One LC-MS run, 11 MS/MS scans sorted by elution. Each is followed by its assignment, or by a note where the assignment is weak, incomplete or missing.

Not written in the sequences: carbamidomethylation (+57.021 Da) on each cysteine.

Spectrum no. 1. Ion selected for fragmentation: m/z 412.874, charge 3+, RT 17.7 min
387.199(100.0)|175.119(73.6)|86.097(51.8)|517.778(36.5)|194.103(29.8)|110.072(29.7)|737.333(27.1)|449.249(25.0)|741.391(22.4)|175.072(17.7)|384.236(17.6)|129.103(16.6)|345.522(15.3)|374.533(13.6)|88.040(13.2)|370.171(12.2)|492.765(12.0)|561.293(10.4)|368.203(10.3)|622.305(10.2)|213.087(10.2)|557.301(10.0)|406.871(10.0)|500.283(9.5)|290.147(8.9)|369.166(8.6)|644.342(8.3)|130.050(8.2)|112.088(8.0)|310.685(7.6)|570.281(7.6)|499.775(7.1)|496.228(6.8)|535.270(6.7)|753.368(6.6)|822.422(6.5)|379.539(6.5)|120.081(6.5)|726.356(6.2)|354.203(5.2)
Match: DSHRPSGIPDR
Reliability: 0.75
Close rivals: -
Labelled peaks: {"387.199": "y3", "175.119": "y1", "86.097": "immonium L/I", "517.778": "y9 2+", "194.103": "y3 2+", "110.072": "immonium H", "737.333": "b7", "449.249": "y8 2+", "741.391": "y7", "175.072": "a2", "345.522": "y9 3+", "374.533": "y10 3+", "88.040": "a1", "370.171": "y3-NH3", "561.293": "y10 2+", "213.087": "internal PD", "557.301": "y5", "406.871": "precursor-H2O 3+", "500.283": "y4", "290.147": "y2", "644.342": "y6", "112.088": "immonium R-NH3", "496.228": "b4"}

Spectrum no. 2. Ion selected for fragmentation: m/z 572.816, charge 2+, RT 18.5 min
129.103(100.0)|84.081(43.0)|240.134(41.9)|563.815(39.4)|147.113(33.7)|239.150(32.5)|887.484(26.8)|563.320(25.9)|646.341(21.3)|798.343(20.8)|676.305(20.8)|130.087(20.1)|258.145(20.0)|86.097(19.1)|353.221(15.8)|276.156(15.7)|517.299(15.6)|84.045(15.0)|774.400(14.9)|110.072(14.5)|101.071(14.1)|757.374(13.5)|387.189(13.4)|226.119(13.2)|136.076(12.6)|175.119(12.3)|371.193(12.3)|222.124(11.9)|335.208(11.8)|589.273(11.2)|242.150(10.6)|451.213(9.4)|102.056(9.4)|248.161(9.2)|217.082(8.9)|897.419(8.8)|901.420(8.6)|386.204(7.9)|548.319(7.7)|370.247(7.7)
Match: Q[Deamidated]KLQELQEK
Reliability: 0.70
Close rivals: QKLQELQEK picked at isotope +1 (0.25)
Deamidation and a 13C precursor both add about 1 Da.
Protein match: Apolipoprotein A-I (APOA1, A0A452S0P0)
Protein positions: 155-163
Labelled peaks (best match): {"129.103": "y1-H2O", "84.081": "immonium K-NH3", "240.134": "b2-H2O", "563.815": "precursor-H2O 2+", "147.113": "y1", "887.484": "y7", "646.341": "y5", "130.087": "y1-NH3", "258.145": "b2", "86.097": "immonium L/I", "353.221": "b3-H2O", "276.156": "y2", "517.299": "y4", "84.045": "immonium E-H2O", "774.400": "y6", "101.071": "immonium Q", "757.374": "y6-NH3", "387.189": "y3-NH3", "371.193": "internal LQE", "242.150": "internal LQ", "102.056": "a1", "386.204": "y3-H2O", "370.247": "internal KLQ"}

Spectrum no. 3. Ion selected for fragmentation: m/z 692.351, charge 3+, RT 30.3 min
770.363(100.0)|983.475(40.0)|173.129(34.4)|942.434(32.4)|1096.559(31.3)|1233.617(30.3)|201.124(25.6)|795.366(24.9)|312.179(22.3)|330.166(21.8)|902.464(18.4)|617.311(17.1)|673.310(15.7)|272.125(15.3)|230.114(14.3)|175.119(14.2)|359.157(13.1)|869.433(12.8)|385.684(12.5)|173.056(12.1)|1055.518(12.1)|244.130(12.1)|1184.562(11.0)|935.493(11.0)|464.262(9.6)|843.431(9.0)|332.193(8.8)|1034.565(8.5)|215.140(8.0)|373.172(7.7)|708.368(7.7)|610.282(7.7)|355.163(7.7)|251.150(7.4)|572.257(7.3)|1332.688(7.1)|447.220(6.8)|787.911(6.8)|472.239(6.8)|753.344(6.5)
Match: DGVTQELVHLNVPTMEHR
Reliability: 0.75
Close rivals: -
Labelled peaks: {"770.363": "y6", "983.475": "y8", "173.129": "internal VT-CO", "1096.559": "y9", "1233.617": "y10", "201.124": "internal VT", "312.179": "y2", "902.464": "y15 2+", "617.311": "y10 2+", "673.310": "y5", "272.125": "b3", "230.114": "internal TQ", "175.119": "y1", "359.157": "internal TQE", "869.433": "y7", "385.684": "y6 2+", "173.056": "b2", "244.130": "a3", "464.262": "internal VHLN", "843.431": "y14-NH3 2+", "373.172": "b4", "355.163": "b4-H2O", "251.150": "internal HL", "572.257": "y4", "1332.688": "y11", "787.911": "y13 2+", "472.239": "internal TQEL"}

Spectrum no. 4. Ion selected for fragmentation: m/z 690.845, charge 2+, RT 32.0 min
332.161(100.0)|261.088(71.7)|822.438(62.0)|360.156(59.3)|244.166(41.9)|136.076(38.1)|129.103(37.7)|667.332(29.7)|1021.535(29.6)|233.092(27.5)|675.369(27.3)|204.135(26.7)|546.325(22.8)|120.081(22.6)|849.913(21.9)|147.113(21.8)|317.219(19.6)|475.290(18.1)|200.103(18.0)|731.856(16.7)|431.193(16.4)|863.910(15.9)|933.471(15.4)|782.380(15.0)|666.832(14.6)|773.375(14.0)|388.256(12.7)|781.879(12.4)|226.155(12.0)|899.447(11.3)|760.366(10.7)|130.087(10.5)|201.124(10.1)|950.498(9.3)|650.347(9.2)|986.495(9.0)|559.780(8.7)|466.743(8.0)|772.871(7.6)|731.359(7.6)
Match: D[Dehydrated]YVAQFEASALGK
Reliability: 0.90
Close rivals: -
Molecular formula: C63H93N15O20
Cleavages seen: 11 of 12
Labelled peaks: {"332.161": "a3", "261.088": "b2", "822.438": "y8", "360.156": "b3", "136.076": "immonium Y", "129.103": "y1-H2O", "1021.535": "y10", "233.092": "a2", "675.369": "y7", "204.135": "y2", "546.325": "y6", "120.081": "immonium F", "147.113": "y1", "317.219": "y3", "475.290": "y5", "200.103": "internal AQ", "431.193": "b4", "933.471": "y9-NH3", "388.256": "y4", "130.087": "y1-NH3", "950.498": "y9", "466.743": "y9-H2O 2+"}

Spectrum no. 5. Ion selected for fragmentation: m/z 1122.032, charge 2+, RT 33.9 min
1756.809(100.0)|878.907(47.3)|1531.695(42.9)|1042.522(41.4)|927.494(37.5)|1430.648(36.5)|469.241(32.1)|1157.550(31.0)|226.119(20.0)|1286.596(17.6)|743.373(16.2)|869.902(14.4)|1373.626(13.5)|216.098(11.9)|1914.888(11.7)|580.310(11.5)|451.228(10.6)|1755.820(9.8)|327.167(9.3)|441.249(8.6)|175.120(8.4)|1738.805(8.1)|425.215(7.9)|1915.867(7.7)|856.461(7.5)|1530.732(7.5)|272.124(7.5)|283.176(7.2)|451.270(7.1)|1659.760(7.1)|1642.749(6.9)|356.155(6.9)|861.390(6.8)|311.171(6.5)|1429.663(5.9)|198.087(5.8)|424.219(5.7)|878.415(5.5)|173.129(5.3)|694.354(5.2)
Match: GGTLGTPQTGSEN[Deamidated]DALYEYLR
Reliability: 0.99
Close rivals: -
Molecular formula: C96H147N25O37
Cleavages seen: 16 of 20
Labelled peaks: {"1756.809": "y15", "878.907": "y15 2+", "1531.695": "y13", "1042.522": "y8", "927.494": "y7", "1430.648": "y12", "469.241": "b6-H2O", "1157.550": "y9", "226.119": "internal PQ", "1286.596": "y10", "743.373": "y5", "869.902": "y15-H2O 2+", "1373.626": "y11", "216.098": "b3", "1914.888": "y17", "580.310": "y4", "327.167": "internal TPQ", "175.120": "y1", "1738.805": "y15-H2O", "856.461": "y6", "451.270": "y3", "1659.760": "y14", "311.171": "b4-H2O", "198.087": "b3-H2O", "694.354": "b8-H2O"}

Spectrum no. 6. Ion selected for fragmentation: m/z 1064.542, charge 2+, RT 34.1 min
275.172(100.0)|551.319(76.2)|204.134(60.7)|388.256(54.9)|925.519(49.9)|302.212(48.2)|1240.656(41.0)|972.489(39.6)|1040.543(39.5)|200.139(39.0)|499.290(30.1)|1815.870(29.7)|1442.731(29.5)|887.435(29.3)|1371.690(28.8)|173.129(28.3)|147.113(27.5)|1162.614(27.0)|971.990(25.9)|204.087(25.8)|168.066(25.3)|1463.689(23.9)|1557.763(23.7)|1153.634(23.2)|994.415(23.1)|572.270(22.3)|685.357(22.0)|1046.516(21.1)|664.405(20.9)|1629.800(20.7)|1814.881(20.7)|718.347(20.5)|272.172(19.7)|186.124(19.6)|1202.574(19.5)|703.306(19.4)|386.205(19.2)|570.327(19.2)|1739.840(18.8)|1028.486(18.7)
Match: IAKGEADAMSLDGGFIYIAGK picked at isotope +1
Reliability: 0.99
Close rivals: -
Molecular formula: C95H151N23O30S
Cleavages seen: 16 of 20
Labelled peaks: {"275.172": "y3", "551.319": "y5", "204.134": "y2", "388.256": "y4", "925.519": "y9", "1240.656": "y12", "972.489": "y19 2+ iso1", "1040.543": "y10", "200.139": "internal AK", "499.290": "b5", "1815.870": "y18 iso1", "1442.731": "y14", "887.435": "b9", "1371.690": "y13", "147.113": "y1", "971.990": "y19 2+", "1463.689": "b15", "1557.763": "y15", "1153.634": "y11", "685.357": "b7", "664.405": "y6", "1814.881": "y18", "186.124": "y2-H2O", "1202.574": "b12", "386.205": "internal AKGE", "570.327": "b6", "1739.840": "b17"}

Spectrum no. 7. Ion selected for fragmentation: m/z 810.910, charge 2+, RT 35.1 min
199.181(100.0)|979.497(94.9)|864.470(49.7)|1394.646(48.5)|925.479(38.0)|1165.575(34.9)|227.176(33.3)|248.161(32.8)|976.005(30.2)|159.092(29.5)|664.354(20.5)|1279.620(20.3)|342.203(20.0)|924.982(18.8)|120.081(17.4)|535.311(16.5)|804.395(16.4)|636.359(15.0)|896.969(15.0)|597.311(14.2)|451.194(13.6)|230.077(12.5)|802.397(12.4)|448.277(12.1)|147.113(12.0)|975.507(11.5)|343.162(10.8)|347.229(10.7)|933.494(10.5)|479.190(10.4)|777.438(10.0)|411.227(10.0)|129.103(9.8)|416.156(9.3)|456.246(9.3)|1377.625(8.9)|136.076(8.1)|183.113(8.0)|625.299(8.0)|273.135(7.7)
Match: LLDNWDSLT[Formyl]STVTK
Reliability: 0.75
Close rivals: LLDNWDS[Formyl]LTSTVTK (0.10)
Positional isomers that this scan does not fully resolve.
Labelled peaks (best match): {"199.181": "a2", "979.497": "y9", "864.470": "y8", "1394.646": "y12", "1165.575": "y10", "227.176": "b2", "248.161": "y2", "159.092": "immonium W", "664.354": "y6", "1279.620": "y11", "342.203": "b3", "535.311": "y5", "230.077": "internal DN", "802.397": "precursor-NH3 2+", "448.277": "y4", "147.113": "y1", "343.162": "internal LDN", "347.229": "y3", "777.438": "y7", "129.103": "y1-H2O", "416.156": "internal DNW", "456.246": "b4", "1377.625": "y12-NH3", "625.299": "b5-NH3"}

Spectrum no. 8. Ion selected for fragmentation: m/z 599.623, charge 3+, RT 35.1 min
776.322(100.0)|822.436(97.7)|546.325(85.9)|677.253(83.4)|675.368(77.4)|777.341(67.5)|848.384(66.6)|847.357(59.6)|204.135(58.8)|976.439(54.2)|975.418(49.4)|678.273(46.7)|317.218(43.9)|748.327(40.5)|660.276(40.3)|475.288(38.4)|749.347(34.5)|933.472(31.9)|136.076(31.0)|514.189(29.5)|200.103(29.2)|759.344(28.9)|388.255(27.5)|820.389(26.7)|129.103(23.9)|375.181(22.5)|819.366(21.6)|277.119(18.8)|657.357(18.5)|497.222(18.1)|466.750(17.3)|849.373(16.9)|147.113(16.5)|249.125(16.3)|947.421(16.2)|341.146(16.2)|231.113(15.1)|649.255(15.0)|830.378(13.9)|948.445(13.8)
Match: unassigned

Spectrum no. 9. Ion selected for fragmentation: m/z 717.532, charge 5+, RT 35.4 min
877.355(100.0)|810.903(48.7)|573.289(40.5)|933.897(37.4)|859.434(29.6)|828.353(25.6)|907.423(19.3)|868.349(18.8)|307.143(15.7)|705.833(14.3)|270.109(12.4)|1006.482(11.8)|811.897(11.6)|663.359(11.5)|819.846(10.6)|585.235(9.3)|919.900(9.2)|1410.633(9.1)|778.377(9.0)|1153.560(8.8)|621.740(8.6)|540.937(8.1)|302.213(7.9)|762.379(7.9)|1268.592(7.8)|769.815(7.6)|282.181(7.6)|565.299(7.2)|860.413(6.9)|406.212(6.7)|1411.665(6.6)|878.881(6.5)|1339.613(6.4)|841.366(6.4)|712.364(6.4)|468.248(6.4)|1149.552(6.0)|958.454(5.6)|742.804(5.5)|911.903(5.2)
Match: SQCLSEVERDELPGDLPPLAADFVEDKEVCK with a calcium ion in place of two protons (+37.947 Da); the site is not settled
Reliability: 0.90
Close rivals: -
Labelled peaks: {"877.355": "b15 2+", "810.903": "y14 2+", "573.289": "y15 3+", "933.897": "b16 2+", "859.434": "y15 2+", "907.423": "y7", "868.349": "b15-H2O 2+", "307.143": "y2", "705.833": "y12 2+", "270.109": "internal PGD", "1006.482": "y8", "663.359": "y5", "819.846": "b14 2+", "778.377": "y6", "1153.560": "y9", "621.740": "b10 2+", "540.937": "y14 3+", "762.379": "y13 2+", "1268.592": "y10", "282.181": "internal PLA", "565.299": "internal PPLAAD", "406.212": "y3", "1339.613": "y11", "468.248": "internal PLAAD", "742.804": "b12 2+"}

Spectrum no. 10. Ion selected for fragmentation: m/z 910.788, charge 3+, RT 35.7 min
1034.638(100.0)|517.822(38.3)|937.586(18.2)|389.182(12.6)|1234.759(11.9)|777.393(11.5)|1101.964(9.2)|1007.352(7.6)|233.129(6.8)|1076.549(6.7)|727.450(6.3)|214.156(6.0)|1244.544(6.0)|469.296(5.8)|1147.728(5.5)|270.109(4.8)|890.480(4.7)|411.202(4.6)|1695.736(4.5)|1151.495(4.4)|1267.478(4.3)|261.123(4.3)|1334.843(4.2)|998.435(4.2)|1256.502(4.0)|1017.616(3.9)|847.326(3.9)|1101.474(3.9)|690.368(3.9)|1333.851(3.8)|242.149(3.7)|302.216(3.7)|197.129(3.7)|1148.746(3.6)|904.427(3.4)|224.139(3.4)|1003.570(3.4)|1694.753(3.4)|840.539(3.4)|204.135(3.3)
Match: GKCEEGGECPYQVSLPPLTIQLPR picked at isotope +2
Reliability: 0.90
Close rivals: -
Molecular formula: C118H190N32O38S2
Cleavages seen: 9 of 23
Protein match: Fibroleukin (FGL2, A0A452QEZ8)
Protein positions: 47-70
Labelled peaks: {"1034.638": "y9", "517.822": "y9 2+", "937.586": "y8", "389.182": "internal PYQ", "1234.759": "y11", "1007.352": "b9", "233.129": "internal PY-CO", "727.450": "y6", "214.156": "internal IQ-CO", "469.296": "y8 2+", "1147.728": "y10", "1267.478": "b11", "261.123": "internal PY", "1017.616": "y9-NH3", "847.326": "b8", "242.149": "internal IQ", "840.539": "y7"}

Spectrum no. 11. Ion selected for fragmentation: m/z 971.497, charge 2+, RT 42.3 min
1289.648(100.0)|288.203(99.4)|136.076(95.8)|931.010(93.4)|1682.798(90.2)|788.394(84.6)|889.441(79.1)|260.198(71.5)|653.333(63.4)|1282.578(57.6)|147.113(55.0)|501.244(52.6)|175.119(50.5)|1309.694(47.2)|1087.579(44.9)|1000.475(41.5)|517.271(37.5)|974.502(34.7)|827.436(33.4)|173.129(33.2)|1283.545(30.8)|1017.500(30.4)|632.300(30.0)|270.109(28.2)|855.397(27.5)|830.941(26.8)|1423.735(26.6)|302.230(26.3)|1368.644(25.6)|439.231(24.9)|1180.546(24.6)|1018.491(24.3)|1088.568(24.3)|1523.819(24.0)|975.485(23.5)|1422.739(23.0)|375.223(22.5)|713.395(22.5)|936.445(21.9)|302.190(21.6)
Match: RAGTDVINFLSN[Deamidated]FMDLK
Reliability: 0.90
Close rivals: -
Molecular formula: C86H136N22O27S
Cleavages seen: 9 of 16
Labelled peaks: {"1289.648": "b12", "1682.798": "b15", "889.441": "b16-H2O 2+", "260.198": "y2", "653.333": "y5", "147.113": "y1", "501.244": "b5", "1087.579": "b10", "974.502": "b9", "827.436": "b8", "855.397": "y7", "1423.735": "y12-H2O", "375.223": "y3", "713.395": "b7"}

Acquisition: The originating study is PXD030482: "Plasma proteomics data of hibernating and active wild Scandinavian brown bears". Biological source: Ursus arctos arctos. EDTA plasma denatured with deoxycholate, reduced, alkylated, 50K MWCO filtration, permeate trypsin digested, StageTip desalted; nanoLC (C18, 60 min gradient) Q Exactive HF, data-dependent top-20 HCD, positive mode. Recorded for this sample: material: blood plasma (EDTA); extract: 50K MWCO filter permeate. enzyme=trypsin. Recorded with HCD fragmentation (instrument: Q Exactive HF).